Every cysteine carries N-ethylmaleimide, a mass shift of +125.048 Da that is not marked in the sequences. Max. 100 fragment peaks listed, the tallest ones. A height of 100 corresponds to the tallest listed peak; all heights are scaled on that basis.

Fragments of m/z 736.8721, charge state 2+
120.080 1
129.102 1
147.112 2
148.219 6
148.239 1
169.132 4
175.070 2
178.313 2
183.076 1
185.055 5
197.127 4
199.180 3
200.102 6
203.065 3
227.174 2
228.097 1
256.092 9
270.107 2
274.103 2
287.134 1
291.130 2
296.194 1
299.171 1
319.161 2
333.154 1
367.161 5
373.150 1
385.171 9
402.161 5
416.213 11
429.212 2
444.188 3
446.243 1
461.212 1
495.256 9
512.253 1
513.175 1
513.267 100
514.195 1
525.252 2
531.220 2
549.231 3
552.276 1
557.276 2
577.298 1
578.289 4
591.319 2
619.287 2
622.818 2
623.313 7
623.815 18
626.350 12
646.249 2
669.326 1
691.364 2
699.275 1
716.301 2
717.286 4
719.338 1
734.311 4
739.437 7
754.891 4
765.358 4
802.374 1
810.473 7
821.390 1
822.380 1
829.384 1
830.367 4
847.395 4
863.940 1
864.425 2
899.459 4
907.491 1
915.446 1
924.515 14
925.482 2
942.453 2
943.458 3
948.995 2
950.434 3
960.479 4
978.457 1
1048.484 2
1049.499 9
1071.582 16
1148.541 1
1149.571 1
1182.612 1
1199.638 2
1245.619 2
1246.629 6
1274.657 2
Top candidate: DSAQFNALLPPGDK
Confidence: 0.99
Not ruled out: none
Molecular formula: C65H101N17O22; Calculated mass: 1471.7307 Da; Precursor error: -0.7 ppm; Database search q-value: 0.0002; Residues the ladder does not order: D1-S2, G12-D13
Assignments: immonium F (120.080), y1-H2O (129.102), y1 (147.112), a2 (175.070), b2-H2O (185.055), internal LL-CO (199.180), internal AQ (200.102), b2 (203.065), internal LL (227.174), b3-H2O (256.092), internal PGD (270.107), b3 (274.103), internal SAQ (287.134), internal NAL (299.171), y3 (319.161), internal FNA (333.154), internal PPGD (367.161), b4 (402.161), y4 (416.213), internal FNAL (446.243), internal AQFN (461.212), y5-H2O (495.256), y5 (513.267), b5-H2O (531.220), b5 (549.231), y11-H2O++ (591.319), y6 (626.350), b6-NH3 (646.249), b7-H2O (716.301), b7-NH3 (717.286), b7 (734.311), y7 (739.437), y8 (810.473), b8-H2O (829.384), b8-NH3 (830.367), b8 (847.395), y9-NH3 (907.491), y9 (924.515), b9-NH3 (943.458), b9 (960.479), y10 (1071.582), y11-NH3 (1182.612), y11 (1199.638)

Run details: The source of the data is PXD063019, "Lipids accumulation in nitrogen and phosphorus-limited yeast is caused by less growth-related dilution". Organisms in this study: Yarrowia lipolytica and Rhodotorula toruloides. The proteins were cleaved with trypsin. Fragmented using HCD.